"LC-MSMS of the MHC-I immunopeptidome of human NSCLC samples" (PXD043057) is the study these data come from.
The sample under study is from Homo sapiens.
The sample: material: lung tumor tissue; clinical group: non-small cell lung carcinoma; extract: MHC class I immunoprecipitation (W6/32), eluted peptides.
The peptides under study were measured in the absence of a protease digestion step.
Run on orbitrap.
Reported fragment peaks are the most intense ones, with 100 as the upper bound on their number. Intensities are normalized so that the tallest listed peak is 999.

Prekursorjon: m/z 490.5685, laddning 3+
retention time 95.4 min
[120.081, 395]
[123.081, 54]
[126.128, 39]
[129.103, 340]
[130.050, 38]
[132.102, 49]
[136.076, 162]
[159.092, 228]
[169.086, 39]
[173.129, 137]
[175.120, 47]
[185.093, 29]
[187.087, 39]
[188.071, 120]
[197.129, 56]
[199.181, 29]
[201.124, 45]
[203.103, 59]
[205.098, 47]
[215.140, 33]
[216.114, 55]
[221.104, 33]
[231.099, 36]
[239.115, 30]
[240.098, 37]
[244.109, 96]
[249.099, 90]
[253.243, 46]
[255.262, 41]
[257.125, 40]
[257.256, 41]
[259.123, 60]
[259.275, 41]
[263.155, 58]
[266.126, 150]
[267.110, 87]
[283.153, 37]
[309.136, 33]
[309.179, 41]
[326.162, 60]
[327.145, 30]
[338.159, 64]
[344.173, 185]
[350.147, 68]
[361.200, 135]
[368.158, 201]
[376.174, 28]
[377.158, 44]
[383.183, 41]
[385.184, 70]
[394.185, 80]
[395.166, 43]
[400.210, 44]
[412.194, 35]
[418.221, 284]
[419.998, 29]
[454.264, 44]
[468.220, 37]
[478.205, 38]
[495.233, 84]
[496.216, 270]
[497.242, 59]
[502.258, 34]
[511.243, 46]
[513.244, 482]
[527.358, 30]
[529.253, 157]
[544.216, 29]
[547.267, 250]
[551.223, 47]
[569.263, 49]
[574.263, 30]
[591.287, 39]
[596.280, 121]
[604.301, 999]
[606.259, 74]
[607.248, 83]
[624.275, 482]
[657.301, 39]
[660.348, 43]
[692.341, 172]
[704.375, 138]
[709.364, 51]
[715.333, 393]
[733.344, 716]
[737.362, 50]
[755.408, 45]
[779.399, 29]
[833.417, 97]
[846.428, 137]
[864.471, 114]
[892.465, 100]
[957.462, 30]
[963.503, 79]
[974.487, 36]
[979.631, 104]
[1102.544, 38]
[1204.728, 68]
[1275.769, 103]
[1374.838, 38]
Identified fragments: 159.092 imm. W; 187.087 y1-18; 203.103 a2; 205.098 y1; 216.114 int. GW-28; 231.099 b2; 239.115 int. EH-28; 240.098 b4-17^2; 244.109 int. GW; 249.099 int. EH-18; 257.125 int. QQ; 266.126 int. HQ; 267.110 int. EH; 344.173 y2-17; 350.147 b3-18; 361.200 y2; 368.158 b3; 377.158 int. EHQ-18; 394.185 int. HQQ; 395.166 int. EHQ; 400.210 int. GWR; 468.220 a4; 478.205 b4-18; 496.216 b4; 529.253 int. EGWR; 596.280 a5; 604.301 y4; 606.259 b5-18; 607.248 b5-17; 624.275 b5; 709.364 a6; 715.333 y5-18; 733.344 y5; 737.362 b6; 846.428 y6; 957.462 y7-17; 974.487 y7; 1102.544 y8
Best candidate: TEHQQLEGWRW - firm
PTMs: none
Chemical formula: C66H92N20O19
Calculated monoisotopic mass: 1468.6848 Da
Error: -0.7 ppm
Cleavages seen: 8 of 10
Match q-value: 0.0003
Residues the ladder does not order: T1-E2, G8-W9